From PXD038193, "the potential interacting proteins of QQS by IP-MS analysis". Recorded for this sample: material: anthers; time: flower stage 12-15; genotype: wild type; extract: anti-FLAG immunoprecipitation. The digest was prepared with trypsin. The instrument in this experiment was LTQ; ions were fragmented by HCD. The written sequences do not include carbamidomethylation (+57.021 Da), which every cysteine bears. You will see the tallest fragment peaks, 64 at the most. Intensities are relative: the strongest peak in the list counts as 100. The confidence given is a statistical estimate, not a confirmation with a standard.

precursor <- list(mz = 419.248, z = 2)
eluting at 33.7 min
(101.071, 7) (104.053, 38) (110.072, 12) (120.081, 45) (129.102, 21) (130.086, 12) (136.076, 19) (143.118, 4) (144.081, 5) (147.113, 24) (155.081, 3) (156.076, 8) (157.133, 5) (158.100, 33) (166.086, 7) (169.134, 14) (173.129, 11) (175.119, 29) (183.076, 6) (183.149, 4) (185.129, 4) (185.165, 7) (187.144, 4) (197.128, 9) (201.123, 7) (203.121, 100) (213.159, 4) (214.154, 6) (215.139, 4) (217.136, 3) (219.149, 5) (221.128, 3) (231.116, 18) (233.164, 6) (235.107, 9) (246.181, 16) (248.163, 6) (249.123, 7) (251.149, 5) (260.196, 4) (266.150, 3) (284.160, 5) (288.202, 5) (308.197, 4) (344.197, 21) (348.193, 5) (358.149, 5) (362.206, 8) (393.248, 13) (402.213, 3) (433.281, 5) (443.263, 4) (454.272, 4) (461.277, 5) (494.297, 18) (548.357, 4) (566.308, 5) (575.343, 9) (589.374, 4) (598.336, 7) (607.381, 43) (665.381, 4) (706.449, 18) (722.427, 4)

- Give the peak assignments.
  [(147.113, "y1 +K"), (246.181, "y2 +V"), (393.248, "y3 +F"), (494.297, "y4 +T"), (607.381, "y5 +I"), (706.449, "y6 +V"), (231.116, "b2 +MV"), (344.197, "b3 +I"), (129.102, "y1-H2O"), (130.086, "y1-NH3"), (589.374, "y5-H2O"), (203.121, "a2"), (185.165, "internal-VI-CO"), (187.144, "internal-IT-CO"), (197.128, "internal-IT-H2O"), (213.159, "internal-VI"), (215.139, "internal-IT"), (221.128, "internal-TF-CO"), (249.123, "internal-TF"), (348.193, "internal-TFV"), (362.206, "internal-ITF"), (461.277, "internal-VITF"), (104.053, "imm(M)"), (120.081, "imm(F)")]

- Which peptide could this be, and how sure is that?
  - MVITFVK: secure, 99%